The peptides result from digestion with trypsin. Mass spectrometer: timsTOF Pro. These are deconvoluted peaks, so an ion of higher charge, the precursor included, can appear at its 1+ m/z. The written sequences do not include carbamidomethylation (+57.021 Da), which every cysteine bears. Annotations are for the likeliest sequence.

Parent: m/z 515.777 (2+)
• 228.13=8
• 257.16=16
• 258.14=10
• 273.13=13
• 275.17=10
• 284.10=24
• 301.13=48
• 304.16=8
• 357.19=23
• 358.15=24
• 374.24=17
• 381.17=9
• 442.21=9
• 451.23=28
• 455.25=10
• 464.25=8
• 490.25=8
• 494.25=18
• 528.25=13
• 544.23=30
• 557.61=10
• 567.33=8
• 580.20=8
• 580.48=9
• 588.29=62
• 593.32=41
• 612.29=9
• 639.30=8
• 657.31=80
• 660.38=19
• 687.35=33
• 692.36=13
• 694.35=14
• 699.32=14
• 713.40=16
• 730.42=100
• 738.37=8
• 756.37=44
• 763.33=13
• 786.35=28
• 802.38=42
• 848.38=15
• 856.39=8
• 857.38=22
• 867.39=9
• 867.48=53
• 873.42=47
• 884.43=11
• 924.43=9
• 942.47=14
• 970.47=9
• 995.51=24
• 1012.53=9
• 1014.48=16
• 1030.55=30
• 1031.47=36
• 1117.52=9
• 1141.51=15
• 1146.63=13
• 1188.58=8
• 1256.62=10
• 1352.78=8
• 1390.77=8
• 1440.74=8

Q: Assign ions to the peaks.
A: 275.17 [y2 +QK]; 374.24 [y3 +V]; 730.42 [y6 +GWL]; 867.48 [y7 +H]; 301.13 [b2 +YH]; 358.15 [b3 +G]; 544.23 [b4 +W]; 657.31 [b5 +L]; 756.37 [b6 +V]; 884.43 [b7 +Q]; 257.16 [y2-H2O]; 258.14 [y2-NH3]; 713.40 [y6-NH3]; 639.30 [b5-H2O]; 738.37 [b6-H2O]; 273.13 [a2]; 357.19 [int GWL]; 381.17 [int HGW]; 494.25 [int HGWL]

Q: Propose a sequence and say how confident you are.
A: YHGWLVQK (almost certain)

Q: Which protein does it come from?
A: Glycolipid transfer protein (Gltp, Q9JL62), residues 139 to 146.

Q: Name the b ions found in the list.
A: b2, b3, b4, b5, b6 and b7.